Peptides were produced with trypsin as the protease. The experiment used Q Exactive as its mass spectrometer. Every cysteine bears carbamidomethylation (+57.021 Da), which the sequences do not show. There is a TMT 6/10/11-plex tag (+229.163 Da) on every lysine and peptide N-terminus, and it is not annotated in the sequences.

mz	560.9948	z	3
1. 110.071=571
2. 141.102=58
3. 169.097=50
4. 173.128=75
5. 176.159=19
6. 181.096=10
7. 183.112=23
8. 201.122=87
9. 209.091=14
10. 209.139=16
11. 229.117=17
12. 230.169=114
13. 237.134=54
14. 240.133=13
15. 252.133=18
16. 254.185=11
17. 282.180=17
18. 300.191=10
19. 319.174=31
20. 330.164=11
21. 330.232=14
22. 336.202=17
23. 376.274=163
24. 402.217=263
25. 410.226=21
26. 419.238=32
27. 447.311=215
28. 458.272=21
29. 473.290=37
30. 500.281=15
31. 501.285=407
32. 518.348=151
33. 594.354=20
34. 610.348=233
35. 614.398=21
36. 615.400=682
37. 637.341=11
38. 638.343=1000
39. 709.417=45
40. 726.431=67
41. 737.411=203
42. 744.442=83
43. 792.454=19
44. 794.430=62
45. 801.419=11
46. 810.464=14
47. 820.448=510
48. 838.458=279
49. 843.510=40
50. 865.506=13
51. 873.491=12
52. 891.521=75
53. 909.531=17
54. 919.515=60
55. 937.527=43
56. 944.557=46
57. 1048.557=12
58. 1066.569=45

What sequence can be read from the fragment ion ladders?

The precursor ion (m/z 560.9948, charge 3+) has a neutral mass of 1679.963 Da.

y series from the C-terminal end, starting value H2O + H+ (19.018):
y1 376.274: +357.256 = K(+229.16)
y2 447.311: +71.037 = A
y3 518.348: +71.037 = A
y4 615.400: +97.052 = P
y5 744.442: +129.042 = E
y6 843.510: +99.068 = V
y7 944.557: +101.047 = T
MH+ exceeds the last y ion by 736.41, corresponding to a gap, not read here

b-ion series, N-terminus onward, starting at 1.007 (a proton):
b2 402.217: +401.210 = a gap that fits D + G, after taking off the terminal +229.16 (order open)
b3 501.285: +99.068 = V
b4 638.343: +137.058 = H
b5 737.411: +99.068 = V
b6 838.458: +101.047 = T
b7 937.527: +99.069 = V
b8 1066.569: +129.042 = E

Partial sequence: (401.210 Da)VHVTVEPAAK.

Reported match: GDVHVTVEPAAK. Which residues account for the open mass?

Gap 401.210 -> [TMT6plex]-GD (401.211)
Calculated mass 1679.961 Da; observed 1679.963 Da.

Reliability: very high, 99%
Annotation: 110.071 (Imm-H) | 141.102 (PA-CO internal) | 169.097 (PA internal) | 173.128 (VT-CO internal) | 183.112 (VT-H2O internal) | 201.122 (VT internal) | 209.139 (VH-CO internal) | 229.117 (VE internal) | 230.169 (tag ion) | 237.134 (VH internal) | 240.133 (PAA internal) | 282.180 (VTV-H2O internal) | 300.191 (VTV internal) | 330.164 (TVE internal) | 336.202 (VHV internal) | 376.274 (y1) | 402.217 (b2) | 447.311 (y2) | 473.290 (a3) | 501.285 (b3) | 518.348 (y3) | 610.348 (a4) | 615.400 (y4) | 638.343 (b4) | 709.417 (a5) | 726.431 (y5-H2O) | 737.411 (b5) | 744.442 (y5) | 810.464 (a6) | 820.448 (b6-H2O) | 838.458 (b6) | 843.510 (y6) | 909.531 (a7) | 919.515 (b7-H2O) | 937.527 (b7) | 944.557 (y7) | 1048.557 (b8-H2O) | 1066.569 (b8)